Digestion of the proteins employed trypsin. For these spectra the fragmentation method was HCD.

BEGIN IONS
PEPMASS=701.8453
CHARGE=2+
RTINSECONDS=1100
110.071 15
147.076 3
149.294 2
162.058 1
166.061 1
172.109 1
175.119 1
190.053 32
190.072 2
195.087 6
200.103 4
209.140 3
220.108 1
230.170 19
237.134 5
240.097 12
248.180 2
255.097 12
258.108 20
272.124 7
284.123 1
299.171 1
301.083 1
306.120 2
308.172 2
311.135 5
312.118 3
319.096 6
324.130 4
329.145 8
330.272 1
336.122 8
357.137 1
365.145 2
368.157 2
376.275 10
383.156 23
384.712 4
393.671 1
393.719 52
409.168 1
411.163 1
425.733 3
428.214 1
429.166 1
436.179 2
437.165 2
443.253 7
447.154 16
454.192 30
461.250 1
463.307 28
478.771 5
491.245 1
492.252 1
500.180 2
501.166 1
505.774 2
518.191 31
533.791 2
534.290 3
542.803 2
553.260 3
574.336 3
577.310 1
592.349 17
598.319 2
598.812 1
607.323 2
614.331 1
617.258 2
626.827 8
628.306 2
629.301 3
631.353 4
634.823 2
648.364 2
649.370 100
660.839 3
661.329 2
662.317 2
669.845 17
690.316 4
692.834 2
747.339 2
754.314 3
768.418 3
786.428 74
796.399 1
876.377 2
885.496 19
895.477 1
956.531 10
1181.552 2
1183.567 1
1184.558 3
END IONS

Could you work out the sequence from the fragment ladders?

Precursor m/z = 701.8453, charge = 2+, neutral mass = 1401.676 Da.

The y series is read from the C-terminus and starts from water plus a proton (19.018):
y1 376.275: +357.257 = K(+229.16)
y2 463.307: +87.032 = S
y3 592.349: +129.042 = E
y4 649.370: +57.021 = G
y5 786.428: +137.058 = H
y6 885.496: +99.068 = V
y7 956.531: +71.035 = A
Remaining mass between the last y ion and MH+: 446.15 = unidentified residues

b ladder from the N-terminus, baseline proton = 1.007:
b1 190.053: +189.046 = M(+15.99) with the terminal +42.01
b2 319.096: +129.043 = E
b3 447.154: +128.058 = Q
b4 518.191: +71.037 = A
b5 617.258: +99.067 = V
b6 754.314: +137.056 = H

Match: [+42.0106]-M[+15.9949]EQAVHGESK[+229.1629], calculated mass 1401.676 Da.

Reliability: 99%
Annotation: 110.071: H immonium, 162.058: a1, 172.109: int(QA-CO), 190.053: b1, 195.087: int(HG), 200.103: int(QA), 209.140: int(VH-CO), 230.170: cleaved tag, 237.134: int(VH), 240.097: int(EQ-H2O), 255.097: b2-CH4SO, 258.108: int(EQ), 299.171: int(QAV), 301.083: b2-H2O, 306.120: int(HGE-H2O), 308.172: int(AVH), 311.135: int(EQA-H2O), 319.096: b2, 324.130: int(HGE), 329.145: int(EQA), 376.275: y1, 383.156: b3-CH4SO, 384.712: y5-H2O++, 393.719: y5++, 411.163: int(HGES), 428.214: int(EQAV), 443.253: y6++, 447.154: b3, 454.192: b4-CH4SO, 463.307: y2, 478.771: y7++, 500.180: b4-H2O, 501.166: b4-NH3, 518.191: b4, 533.791: y8-H2O++, 534.290: y8-NH3++, 542.803: y8++, 553.260: b5-CH4SO, 574.336: y3-H2O, 592.349: y3, 598.319: y9-H2O++, 598.812: y9-NH3++, 607.323: y9++, 617.258: b5, 649.370: y4, 669.845: prec-CH4SO++, 690.316: b6-CH4SO, 692.834: prec-H2O++, 747.339: b7-CH4SO, 754.314: b6, 768.418: y5-H2O, 786.428: y5, 876.377: b8-CH4SO, 885.496: y6, 956.531: y7